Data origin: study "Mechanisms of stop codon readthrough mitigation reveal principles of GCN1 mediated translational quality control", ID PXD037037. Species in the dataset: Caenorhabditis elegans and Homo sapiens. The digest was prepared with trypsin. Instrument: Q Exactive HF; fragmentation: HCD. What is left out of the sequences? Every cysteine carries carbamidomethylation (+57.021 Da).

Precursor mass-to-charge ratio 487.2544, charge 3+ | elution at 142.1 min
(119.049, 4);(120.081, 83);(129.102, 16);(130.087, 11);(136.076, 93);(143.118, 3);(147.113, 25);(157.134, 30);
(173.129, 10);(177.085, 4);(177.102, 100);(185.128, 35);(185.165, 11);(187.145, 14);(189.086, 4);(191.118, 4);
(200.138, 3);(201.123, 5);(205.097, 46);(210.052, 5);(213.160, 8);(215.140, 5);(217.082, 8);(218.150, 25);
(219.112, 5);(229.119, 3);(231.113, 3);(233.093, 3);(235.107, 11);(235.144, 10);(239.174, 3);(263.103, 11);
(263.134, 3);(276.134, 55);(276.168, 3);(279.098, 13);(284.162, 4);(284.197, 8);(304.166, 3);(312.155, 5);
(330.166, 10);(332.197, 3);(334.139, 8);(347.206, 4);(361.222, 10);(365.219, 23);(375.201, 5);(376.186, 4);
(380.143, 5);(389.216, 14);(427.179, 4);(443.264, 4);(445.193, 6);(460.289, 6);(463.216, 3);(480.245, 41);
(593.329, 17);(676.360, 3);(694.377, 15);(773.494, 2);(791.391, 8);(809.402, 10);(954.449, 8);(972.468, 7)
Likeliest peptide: GFALVYDTIDFAK [secure]
PTMs: none
Molecular formula: C70H102N14O20
Calculated monoisotopic mass: 1458.7395 Da
Explained intensity: 91%
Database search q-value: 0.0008
Protein: Small ribosomal subunit protein eS24 (rps-24, Q1XFY9)
Location: 71-83
Protein's organism: Caenorhabditis elegans
Neutral mass: 1458.741 Da
Order not shown by the fragments: G1-F2
Interpreted peaks:
(119.049, 4) n/a;(120.081, 83) imm(F);(129.102, 16) y1-H2O;(130.087, 11) y1-NH3;(136.076, 93) imm(Y);(143.118, 3) n/a;(147.113, 25) y1;(157.134, 30) int(AL-CO);
(173.129, 10) n/a;(177.085, 4) n/a;(177.102, 100) a2;(185.128, 35) int(AL);(185.165, 11) int(LV-CO);(187.145, 14) int(TI-CO);(189.086, 4) int(DT-CO);(191.118, 4) int(FA-CO);
(200.138, 3) y2-H2O;(201.123, 5) y2-NH3;(205.097, 46) b2;(210.052, 5) n/a;(213.160, 8) int(LV);(215.140, 5) int(TI);(217.082, 8) int(DT);(218.150, 25) y2;
(219.112, 5) int(FA);(229.119, 3) int(ID);(231.113, 3) n/a;(233.093, 3) n/a;(235.107, 11) int(DF-CO);(235.144, 10) n/a;(239.174, 3) n/a;(263.103, 11) int(DF);
(263.134, 3) n/a;(276.134, 55) b3;(276.168, 3) n/a;(279.098, 13) int(YD);(284.162, 4) n/a;(284.197, 8) int(ALV);(304.166, 3) n/a;(312.155, 5) int(DTI-H2O);
(330.166, 10) int(DTI);(332.197, 3) int(FAL);(334.139, 8) int(DFA);(347.206, 4) y3-H2O;(361.222, 10) a4;(365.219, 23) y3;(375.201, 5) n/a;(376.186, 4) int(IDF);
(380.143, 5) int(YDT);(389.216, 14) b4;(427.179, 4) n/a;(443.264, 4) n/a;(445.193, 6) int(DTID);(460.289, 6) n/a;(463.216, 3) y4-NH3;(480.245, 41) y4;
(593.329, 17) y5;(676.360, 3) y6-H2O;(694.377, 15) y6;(773.494, 2) n/a;(791.391, 8) y7-H2O;(809.402, 10) y7;(954.449, 8) y8-H2O;(972.468, 7) y8